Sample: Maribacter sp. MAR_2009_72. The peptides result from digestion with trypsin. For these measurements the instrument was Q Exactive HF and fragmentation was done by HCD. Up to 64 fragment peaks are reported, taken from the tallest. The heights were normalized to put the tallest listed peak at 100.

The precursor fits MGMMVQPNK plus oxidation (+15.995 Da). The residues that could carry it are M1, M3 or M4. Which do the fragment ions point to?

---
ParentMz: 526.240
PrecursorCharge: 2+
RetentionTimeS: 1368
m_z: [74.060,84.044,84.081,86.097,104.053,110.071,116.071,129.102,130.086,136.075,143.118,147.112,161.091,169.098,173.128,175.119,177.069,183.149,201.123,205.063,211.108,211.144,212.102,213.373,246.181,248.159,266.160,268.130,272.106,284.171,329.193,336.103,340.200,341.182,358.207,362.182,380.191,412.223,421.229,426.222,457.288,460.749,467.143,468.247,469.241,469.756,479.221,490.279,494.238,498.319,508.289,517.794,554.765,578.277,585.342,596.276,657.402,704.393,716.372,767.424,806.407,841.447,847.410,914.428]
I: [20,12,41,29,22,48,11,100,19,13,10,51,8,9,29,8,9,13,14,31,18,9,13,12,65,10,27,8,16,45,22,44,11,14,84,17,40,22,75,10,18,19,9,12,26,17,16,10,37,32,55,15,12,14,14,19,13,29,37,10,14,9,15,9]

M1 carries the modification: M(+15.99)GMMVQPNK. On the basis of b2 at 205.063 and y7 at 847.410, the site that fits is M1, not M3. With the modification on M1 there is a fit to b2 at 205.063, b3 at 336.103 and y6 at 716.372; with it on M4 there is not.

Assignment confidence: 98%
Assigned peaks: y1 (147.112); y3 (358.207); y6 (716.372); y7 (847.410); b2 (205.063); b3 (336.103); b4 (467.143); y1-H2O (129.102); y1-NH3 (130.086); y3-NH3 (341.182); y4-NH3 (469.241); b3-CH4SO (272.106); a2 (177.069); precursor-CH4SO++ (494.238); Imm-Q-NH3 (84.044); Imm-K-NH3 (84.081); Imm-M (104.053)